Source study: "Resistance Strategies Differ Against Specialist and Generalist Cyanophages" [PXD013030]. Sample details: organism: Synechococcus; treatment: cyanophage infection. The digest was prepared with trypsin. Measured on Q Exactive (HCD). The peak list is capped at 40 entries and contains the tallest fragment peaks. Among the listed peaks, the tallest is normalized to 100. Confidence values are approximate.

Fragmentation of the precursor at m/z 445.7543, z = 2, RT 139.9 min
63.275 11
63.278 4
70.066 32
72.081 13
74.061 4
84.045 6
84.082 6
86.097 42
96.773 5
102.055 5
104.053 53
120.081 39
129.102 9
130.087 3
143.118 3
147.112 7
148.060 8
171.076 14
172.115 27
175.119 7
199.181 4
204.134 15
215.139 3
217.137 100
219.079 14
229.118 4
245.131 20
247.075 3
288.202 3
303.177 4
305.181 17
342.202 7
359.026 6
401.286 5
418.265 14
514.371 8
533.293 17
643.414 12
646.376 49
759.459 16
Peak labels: 147.112 y1 +K | 204.134 y2 +G | 305.181 y3 +T | 418.265 y4 +L | 533.293 y5 +D | 646.376 y6 +L | 759.459 y7 +L | 245.131 b2 +ML | 129.102 y1-18 | 130.087 y1-17 | 217.137 a2 | 215.139 int LT | 229.118 int LD | 342.202 int LLD | 74.061 T immonium | 84.082 K-17 immonium | 86.097 L/I immonium | 104.053 M immonium
Possible sequences:
- MLLDLTGK 99%
Theoretical neutral mass: 889.4943 Da
Precursor mass error: -0.3 ppm
Matched intensity: 62%
Observed mass: 889.494 Da